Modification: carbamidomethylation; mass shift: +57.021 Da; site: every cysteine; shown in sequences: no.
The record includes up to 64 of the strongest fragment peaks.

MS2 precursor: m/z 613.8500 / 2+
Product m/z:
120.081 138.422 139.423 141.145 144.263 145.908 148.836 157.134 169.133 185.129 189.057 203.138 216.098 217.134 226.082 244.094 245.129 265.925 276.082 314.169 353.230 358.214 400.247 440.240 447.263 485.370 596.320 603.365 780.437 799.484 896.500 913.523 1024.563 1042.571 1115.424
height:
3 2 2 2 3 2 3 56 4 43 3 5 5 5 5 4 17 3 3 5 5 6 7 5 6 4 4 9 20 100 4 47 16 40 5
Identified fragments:
203.138  y2 +LA
447.263  y4 +PF
603.365  y5 +R
799.484  y7 +PV
400.247  y7++
913.523  y8 +N
1042.571  y9 +E
185.129  b2 +AL
314.169  b3 +E
780.437  b7
1024.563  b9 +PF
896.500  y8-NH3
157.134  a2
216.098  int. EN-CO
217.134  int. PF-CO
226.082  int. EN-H2O
244.094  int. EN
245.129  int. PF
353.230  int. PVR
358.214  int. PFL
120.081  Imm-F
First choice: ALENPVRPFLA
Est. probability: 99%
Modified residues: none
Theoretical neutral mass: 1225.6819 Da
Precursor mass error: +2.9 ppm
Intensity explained: 90%
Taxon: Homo sapiens
Observed mass: 1225.685 Da

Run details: The specimen is from Homo sapiens. The experiment used HCD for fragmentation.